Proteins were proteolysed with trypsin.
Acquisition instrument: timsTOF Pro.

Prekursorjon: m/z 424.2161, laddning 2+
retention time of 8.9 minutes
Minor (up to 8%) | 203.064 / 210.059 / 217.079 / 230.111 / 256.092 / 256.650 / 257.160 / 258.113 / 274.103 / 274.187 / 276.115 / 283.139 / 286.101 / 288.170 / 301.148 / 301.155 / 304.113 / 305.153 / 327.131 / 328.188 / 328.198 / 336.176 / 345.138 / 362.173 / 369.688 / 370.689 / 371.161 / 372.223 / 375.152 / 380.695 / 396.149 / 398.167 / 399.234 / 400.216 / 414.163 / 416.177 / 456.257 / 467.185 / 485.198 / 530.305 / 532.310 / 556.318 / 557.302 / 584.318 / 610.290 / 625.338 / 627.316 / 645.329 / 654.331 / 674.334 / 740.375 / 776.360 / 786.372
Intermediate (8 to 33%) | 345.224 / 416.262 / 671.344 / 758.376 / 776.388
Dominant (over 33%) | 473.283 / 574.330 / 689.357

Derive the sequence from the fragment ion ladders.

Precursor m/z 424.2161, charge 2+, neutral mass 846.418 Da.

y ladder, starting at 19.018 for water plus a proton, read from the C-terminus:
y2 274.187: +255.169 = possibly R + V (order not shown)
y3 345.224: +71.037 = A
y4 416.262: +71.038 = A
y5 473.283: +57.021 = G
y6 574.330: +101.047 = T
y7 689.357: +115.027 = D
y8 776.388: +87.031 = S
Spacing between the final y ion and MH+: 71.04 = A

b series, N-terminal end first, starting from the mass of a proton (1.007):
b? 274.103: +273.096 = possibly C(+57.02) + L/I, or S + W (order not shown)
b? 375.152: +101.049 = T

So far the sequence reads ASDTGAA[255.169], with masses in place of the unread parts.

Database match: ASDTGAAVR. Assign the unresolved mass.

255.169 Da is VR, whose residues add up to 255.170.
Whole peptide: calculated 846.420 Da, measured 846.418.

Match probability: 0.99
Annotated peaks:
y2 +VR: 274.187
y3 +A: 345.224
y4 +A: 416.262
y5 +G: 473.283
y6 +T: 574.330
y7 +D: 689.357
y8 +S: 776.388
b3 +ASD: 274.103
b4 +T: 375.152
y2-NH3: 257.160
y3-NH3: 328.198
y4-NH3: 399.234
y5-NH3: 456.257
y6-H2O: 556.318
y6-NH3: 557.302
y7-H2O: 671.344
y7-H2O++: 336.176
y8-H2O: 758.376
b3-H2O: 256.092
b5-H2O: 414.163
b6-H2O: 485.198
int. SD: 203.064
int. TGA: 230.111
int. SDT-H2O: 286.101
int. TGAA: 301.148
int. SDT: 304.113
int. DTGA: 345.138